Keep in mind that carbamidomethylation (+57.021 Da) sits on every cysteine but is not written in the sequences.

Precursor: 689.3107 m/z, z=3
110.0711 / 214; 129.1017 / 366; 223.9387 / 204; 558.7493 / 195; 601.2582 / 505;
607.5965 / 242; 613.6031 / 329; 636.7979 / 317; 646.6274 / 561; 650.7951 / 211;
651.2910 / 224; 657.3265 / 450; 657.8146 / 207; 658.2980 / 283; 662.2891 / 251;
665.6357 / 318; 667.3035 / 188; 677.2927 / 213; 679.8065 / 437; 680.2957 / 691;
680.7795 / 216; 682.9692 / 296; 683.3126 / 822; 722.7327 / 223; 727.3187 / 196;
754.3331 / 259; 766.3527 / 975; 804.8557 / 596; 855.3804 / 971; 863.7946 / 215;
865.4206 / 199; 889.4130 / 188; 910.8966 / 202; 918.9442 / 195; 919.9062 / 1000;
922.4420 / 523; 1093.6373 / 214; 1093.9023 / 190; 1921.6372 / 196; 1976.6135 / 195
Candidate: AGVETTCKCHGVSGSCTVR - 0.90
Mods: only the fixed ones; Formula: C80H136N28O30S3; Monoisotopic mass: 2064.9139 Da; Error: -1.8 ppm; Explained intensity: 57%; Cleavages seen: 9 of 18; Precursor neutral mass: 2064.910 Da
Ions assigned:
110.0711 / 214 (imm. H); 129.1017 / 366 (?); 223.9387 / 204 (?); 558.7493 / 195 (?); 601.2582 / 505 (b11^2);
607.5965 / 242 (?); 613.6031 / 329 (y16^3); 636.7979 / 317 (?); 646.6274 / 561 (y17^3); 650.7951 / 211 (b12^2);
651.2910 / 224 (b12^2+i); 657.3265 / 450 (?); 657.8146 / 207 (?); 658.2980 / 283 (?); 662.2891 / 251 (y6-NH3);
665.6357 / 318 (y18^3); 667.3035 / 188 (?); 677.2927 / 213 (?); 679.8065 / 437 (?); 680.2957 / 691 (?);
680.7795 / 216 (?); 682.9692 / 296 (?); 683.3126 / 822 (precursor-H2O^3); 722.7327 / 223 (?); 727.3187 / 196 (?);
754.3331 / 259 (y13^2); 766.3527 / 975 (y7); 804.8557 / 596 (y14^2); 855.3804 / 971 (y15^2); 863.7946 / 215 (?);
865.4206 / 199 (y8); 889.4130 / 188 (?); 910.8966 / 202 (y16-H2O^2); 918.9442 / 195 (?); 919.9062 / 1000 (y16^2);
922.4420 / 523 (y9); 1093.6373 / 214 (?); 1093.9023 / 190 (?); 1921.6372 / 196 (?); 1976.6135 / 195 (?)

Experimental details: The sample: run type: standard. Fragmentation | HCD. Origin: chemical peptide synthesis.